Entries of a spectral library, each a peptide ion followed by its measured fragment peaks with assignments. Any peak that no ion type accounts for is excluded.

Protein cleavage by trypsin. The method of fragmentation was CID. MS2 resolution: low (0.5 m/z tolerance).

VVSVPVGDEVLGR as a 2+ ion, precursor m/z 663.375
268.2	10	b3-H2O
286.2	3	b3
345.3	1	y3
357.2	4	a4
367.2	17	b4-H2O
368.2	1	b4-H2O isotope
385.2	4	b4
471.3	18	y9^2+
520.9	4	y10^2+
745.5	4	y7
746.5	1	y7 isotope
941.6	100	y9
942.6	20	y9 isotope
1127.7	15	y11
1128.8	4	y11 isotope
P(correct): 0.99